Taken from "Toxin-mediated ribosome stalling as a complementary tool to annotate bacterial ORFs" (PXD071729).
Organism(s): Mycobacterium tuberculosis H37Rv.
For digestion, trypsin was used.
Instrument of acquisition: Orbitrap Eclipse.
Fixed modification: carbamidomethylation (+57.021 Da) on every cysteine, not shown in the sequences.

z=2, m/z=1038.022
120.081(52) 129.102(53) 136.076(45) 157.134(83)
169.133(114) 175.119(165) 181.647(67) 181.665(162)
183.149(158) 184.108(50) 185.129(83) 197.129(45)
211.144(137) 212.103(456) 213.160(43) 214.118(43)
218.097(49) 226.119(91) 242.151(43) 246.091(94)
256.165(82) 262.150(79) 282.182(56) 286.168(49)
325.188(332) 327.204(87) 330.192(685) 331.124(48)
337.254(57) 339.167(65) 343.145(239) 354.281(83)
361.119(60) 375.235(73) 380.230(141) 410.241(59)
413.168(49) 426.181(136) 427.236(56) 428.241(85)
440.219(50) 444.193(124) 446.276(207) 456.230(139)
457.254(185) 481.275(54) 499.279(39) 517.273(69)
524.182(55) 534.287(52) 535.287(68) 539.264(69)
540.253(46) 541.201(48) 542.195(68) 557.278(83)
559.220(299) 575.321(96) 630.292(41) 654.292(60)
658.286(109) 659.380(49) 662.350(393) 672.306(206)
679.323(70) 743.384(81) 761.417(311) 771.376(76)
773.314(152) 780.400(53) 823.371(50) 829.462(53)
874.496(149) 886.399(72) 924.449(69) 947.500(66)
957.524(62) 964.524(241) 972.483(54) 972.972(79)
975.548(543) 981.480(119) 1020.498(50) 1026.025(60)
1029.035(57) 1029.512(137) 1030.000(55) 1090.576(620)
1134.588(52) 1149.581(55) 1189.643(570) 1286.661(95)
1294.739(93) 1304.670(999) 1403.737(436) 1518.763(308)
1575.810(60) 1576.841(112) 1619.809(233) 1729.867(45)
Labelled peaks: 1304.670 = y12, 1090.576 = y10, 1189.643 = y11, 975.548 = y9, 212.103 = int(PN), 1403.737 = y13, 662.350 = y6, 325.188 = b3, 761.417 = y7, 1518.763 = y14, 559.220 = int(PNMTD), 343.145 = int(PNM), 1619.809 = y15, 446.276 = y4, 672.306 = b6, 175.119 = y1, 183.149 = a2, 874.496 = y8, 456.230 = b4, 211.144 = b2, 1029.512 = parent-NH3++, 444.193 = int(PNMT), 981.480 = y18++, 658.286 = int(PNMTDV), 575.321 = y5, 1286.661 = y12-H2O, 246.091 = int(NM), 557.278 = b5, 185.129 = int(AI), 157.134 = int(AI-CO), 262.150 = y2, 972.972 = y18-NH3++, 771.376 = b7, 375.235 = y3, 886.399 = b8, 539.264 = b5-H2O, 924.449 = y17-NH3++, 957.524 = y9-H2O, 654.292 = b6-H2O, 972.483 = y18-H2O++, 184.108 = int(PN-CO), 218.097 = int(NM-CO), 540.253 = b5-NH3, 213.160 = int(IV)
Proposed peptide: LPNMTDVDVDTIVSEAISR
Reliability: 0.99
Modifications: none
Calculated mass: 2074.0252 Da
Backbone bonds with an ion: 18 of 18
Protein's organism: Mycobacterium tuberculosis
Observed mass: 2074.029 Da
Residues the ladder does not order: none